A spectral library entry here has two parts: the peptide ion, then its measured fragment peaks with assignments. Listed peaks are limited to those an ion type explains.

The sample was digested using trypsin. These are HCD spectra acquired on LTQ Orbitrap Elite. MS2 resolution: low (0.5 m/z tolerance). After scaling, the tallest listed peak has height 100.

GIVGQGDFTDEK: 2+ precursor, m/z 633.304
120.0 4 Imm-F
129.1 5 y1-H2O
143.1 54 a2
147.1 6 y1
171.1 39 b2
258.1 7 y2-H2O
270.2 13 b3
276.2 9 y2
299.2 4 a4
327.3 7 b4
391.3 6 y3
427.3 4 a5
455.4 3 b5
461.3 9 y8-H2O++
470.3 11 y8++
492.2 9 y4
493.3 3 y4 isotope
548.5 27 y10++
639.4 14 y5
640.4 4 y5 isotope
754.4 8 y6
811.4 53 y7
812.4 15 y7 isotope
922.4 13 y8-NH3
923.4 3 y8-NH3 isotope
939.4 14 y8
940.4 3 y8 isotope
978.4 4 y9-H2O
979.5 7 y9-NH3
996.5 100 y9
997.5 38 y9 isotope
1095.6 25 y10
1096.6 13 y10 isotope
Conf.: 99%

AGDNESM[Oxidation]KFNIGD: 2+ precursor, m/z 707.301
129.1 62 b2
134.1 35 y1
173.0 26 y2-H2O
191.1 73 y2
244.1 78 b3
304.2 48 y3
341.2 28 b4-NH3
358.2 34 b4
459.3 23 a5
469.2 26 b5-H2O
470.2 43 b5-NH3
487.3 51 b5
612.3 31 b11++
693.5 43 y6
721.4 29 b7
840.4 23 y7
849.3 28 b8
927.4 56 y8
928.5 38 y8 isotope
979.4 24 b9-NH3
996.5 46 b9
1093.5 25 b10-NH3
1110.5 100 b10
1111.5 60 b10 isotope
Conf.: 99%